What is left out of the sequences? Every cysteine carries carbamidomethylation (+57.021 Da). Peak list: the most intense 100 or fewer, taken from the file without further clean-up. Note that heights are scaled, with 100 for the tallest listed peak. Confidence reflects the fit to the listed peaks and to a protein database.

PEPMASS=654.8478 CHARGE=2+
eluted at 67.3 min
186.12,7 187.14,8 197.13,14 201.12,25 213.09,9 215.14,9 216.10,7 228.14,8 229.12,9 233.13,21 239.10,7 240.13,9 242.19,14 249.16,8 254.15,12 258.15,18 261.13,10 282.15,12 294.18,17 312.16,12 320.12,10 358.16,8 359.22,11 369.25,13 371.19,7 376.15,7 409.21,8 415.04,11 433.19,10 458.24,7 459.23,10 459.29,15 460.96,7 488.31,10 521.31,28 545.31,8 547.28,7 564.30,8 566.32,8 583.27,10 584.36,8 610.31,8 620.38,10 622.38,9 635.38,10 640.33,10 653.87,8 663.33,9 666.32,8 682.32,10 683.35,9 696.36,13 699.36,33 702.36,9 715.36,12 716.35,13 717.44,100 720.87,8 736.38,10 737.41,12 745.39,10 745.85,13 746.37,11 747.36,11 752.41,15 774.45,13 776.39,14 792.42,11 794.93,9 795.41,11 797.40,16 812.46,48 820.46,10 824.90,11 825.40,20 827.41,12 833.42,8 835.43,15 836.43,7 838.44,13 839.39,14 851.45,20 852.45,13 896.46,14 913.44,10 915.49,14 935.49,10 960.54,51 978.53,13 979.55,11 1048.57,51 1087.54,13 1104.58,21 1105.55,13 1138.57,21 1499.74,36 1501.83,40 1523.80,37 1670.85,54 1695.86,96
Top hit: M[+15.9949]LDINAFLVEK - very likely
Mods: oxidation on M1 | Formula: C59H97N13O18S | Intensity explained: 10% | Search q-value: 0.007 | Taxon: Candida albicans | Measured neutral mass: 1307.681 Da | Order not shown by the fragments: M1-L2, N5-A6, L8-K11
Peaks accounted for: 1048.57 [y9] | 233.13 [a2] | 258.15 [y2-H2O] | 197.13 [b2-CH4SO] | 312.16 [b3-CH4SO] | 820.46 [y7] | 261.13 [b2] | 488.31 [y4] | 635.38 [y5] | 376.15 [b3]

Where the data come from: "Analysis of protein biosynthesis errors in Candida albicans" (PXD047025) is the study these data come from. The sample was obtained from Candida albicans. Sample details: strain: T0; genotype: wild type; material: cells; medium: YPD; time: exponential phase (OD 1.0-1.5). Digestion was done with trypsin. The instrument used was Q Exactive.